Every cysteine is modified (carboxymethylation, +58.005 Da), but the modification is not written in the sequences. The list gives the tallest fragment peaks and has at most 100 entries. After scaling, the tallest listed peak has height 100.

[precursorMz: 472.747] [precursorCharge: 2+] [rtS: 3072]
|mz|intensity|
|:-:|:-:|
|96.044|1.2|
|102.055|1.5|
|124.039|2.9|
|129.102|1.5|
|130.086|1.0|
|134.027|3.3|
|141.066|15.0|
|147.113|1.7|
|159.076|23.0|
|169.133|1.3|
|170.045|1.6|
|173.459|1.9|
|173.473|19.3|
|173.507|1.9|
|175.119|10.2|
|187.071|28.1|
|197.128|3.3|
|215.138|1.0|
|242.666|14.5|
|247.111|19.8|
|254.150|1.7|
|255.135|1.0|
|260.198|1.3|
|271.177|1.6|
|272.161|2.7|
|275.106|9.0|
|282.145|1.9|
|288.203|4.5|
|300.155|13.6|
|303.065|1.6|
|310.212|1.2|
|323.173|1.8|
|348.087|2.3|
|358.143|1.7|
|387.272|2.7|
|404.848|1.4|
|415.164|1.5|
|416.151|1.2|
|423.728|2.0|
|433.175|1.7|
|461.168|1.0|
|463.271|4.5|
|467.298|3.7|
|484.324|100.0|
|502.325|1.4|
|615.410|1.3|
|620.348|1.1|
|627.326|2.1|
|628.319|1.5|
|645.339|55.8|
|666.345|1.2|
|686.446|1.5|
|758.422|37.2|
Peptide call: GELCPVLR
Reliability: near certain
Other candidates: none
PTMs: only the fixed ones; Elemental formula: C40H69N11O13S; Calculated mass: 943.4797 Da; Intensity explained: 81%; Bond coverage: 6 of 7; Source protein: BPI fold containing family B member 1 (BPIFB1, A0A4X1T1S8); Protein's organism: Sus scrofa; Measured neutral mass: 943.479 Da
Identified fragments: [(102.055, "imm. E"), (159.076, "a2"), (169.133, "int. PV-CO"), (175.119, "y1"), (187.071, "b2"), (197.128, "int. PV"), (242.666, "y4++"), (247.111, "int. LC-CO"), (271.177, "y2-NH3"), (272.161, "a3"), (275.106, "int. LC"), (282.145, "b3-H2O"), (288.203, "y2"), (300.155, "b3"), (310.212, "int. PVL"), (323.173, "y5++"), (358.143, "int. CPV"), (387.272, "y3"), (433.175, "a4"), (461.168, "b4"), (467.298, "y4-NH3"), (484.324, "y4"), (645.339, "y5"), (758.422, "y6")]

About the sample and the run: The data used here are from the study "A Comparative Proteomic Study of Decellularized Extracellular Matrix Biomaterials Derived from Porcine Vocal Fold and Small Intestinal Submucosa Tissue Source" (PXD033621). Organism(s): Sus scrofa. Conditions of this sample: material: vocal fold; treatment: native (not decellularized). Proteolysis was carried out with trypsin. The instrument in this experiment was Orbitrap Fusion.